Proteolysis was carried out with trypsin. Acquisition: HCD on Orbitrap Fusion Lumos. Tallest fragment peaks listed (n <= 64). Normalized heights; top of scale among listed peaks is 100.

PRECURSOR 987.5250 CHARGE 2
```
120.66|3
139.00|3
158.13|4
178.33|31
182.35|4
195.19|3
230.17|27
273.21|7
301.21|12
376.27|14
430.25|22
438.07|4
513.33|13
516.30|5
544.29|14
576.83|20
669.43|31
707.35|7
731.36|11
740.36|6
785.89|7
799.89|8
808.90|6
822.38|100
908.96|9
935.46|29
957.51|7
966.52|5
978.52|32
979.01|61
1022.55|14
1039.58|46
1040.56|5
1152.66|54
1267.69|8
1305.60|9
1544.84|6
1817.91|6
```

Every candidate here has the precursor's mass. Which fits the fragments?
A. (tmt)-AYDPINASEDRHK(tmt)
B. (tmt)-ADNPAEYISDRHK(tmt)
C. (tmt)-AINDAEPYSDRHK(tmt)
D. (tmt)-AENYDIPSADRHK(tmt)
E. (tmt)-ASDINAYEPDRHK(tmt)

It is D, (tmt)-AENYDIPSADRHK(tmt). Matching b and y ions: 7 for A, 7 for B, 7 for C, 16 for D and 7 for E.

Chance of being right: 99%
Peak assignments: 230.17 is whole tag | 273.21 is a1 | 301.21 is b1 | 376.27 is y1 | 430.25 is b2 | 513.33 is y2 | 516.30 is a3 | 544.29 is b3 | 576.83 is y8^2 | 669.43 is y3 | 707.35 is b4 | 731.36 is b11^2 | 799.89 is b12^2 | 822.38 is b5 | 935.46 is b6 | 978.52 is prec-H2O^2 | 979.01 is prec-NH3^2 | 1022.55 is y7-NH3 | 1039.58 is y7 | 1152.66 is y8 | 1267.69 is y9 | 1305.60 is b10